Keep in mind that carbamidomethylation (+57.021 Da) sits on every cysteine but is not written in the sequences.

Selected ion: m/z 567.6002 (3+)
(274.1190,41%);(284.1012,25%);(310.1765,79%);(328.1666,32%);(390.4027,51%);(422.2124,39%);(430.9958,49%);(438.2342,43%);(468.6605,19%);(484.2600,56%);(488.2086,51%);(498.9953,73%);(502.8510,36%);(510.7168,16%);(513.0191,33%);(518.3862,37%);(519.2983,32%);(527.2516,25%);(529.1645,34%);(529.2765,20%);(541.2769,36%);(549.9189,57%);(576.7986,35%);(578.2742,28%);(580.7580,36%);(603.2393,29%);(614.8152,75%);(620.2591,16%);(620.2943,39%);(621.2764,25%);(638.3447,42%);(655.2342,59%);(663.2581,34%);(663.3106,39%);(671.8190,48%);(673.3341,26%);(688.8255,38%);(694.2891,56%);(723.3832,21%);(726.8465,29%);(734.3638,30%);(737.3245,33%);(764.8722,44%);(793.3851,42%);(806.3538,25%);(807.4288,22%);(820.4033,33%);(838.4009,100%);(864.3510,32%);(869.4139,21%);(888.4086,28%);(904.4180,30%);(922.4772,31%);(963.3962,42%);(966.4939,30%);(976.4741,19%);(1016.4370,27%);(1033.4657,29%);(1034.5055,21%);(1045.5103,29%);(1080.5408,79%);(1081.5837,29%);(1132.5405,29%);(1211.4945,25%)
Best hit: DGSVDFNKDWVQYK (confidence 0.99)
Modifications: none
Chemical formula: C77H109N19O25
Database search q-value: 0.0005
Observed mass: 1699.779 Da
Order not fixed by the main ion series: S3-V4, D5-F6, W10-V11, Y13-K14
Peak assignments: 310.1765 = y2+, 438.2342 = y3+, 529.2765 = int KDWV, 603.2393 = b6-H2O+, 663.3106 = y10-NH3++, 671.8190 = y10++, 723.3832 = y5+, 764.8722 = y12++, 793.3851 = y13++, 820.4033 = y6-H2O+, 838.4009 = y6+, 966.4939 = y7+, 1080.5408 = y8+

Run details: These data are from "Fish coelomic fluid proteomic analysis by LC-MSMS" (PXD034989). The peptides come from proteins digested with trypsin. Tandem mass spectra were obtained on timsTOF Pro.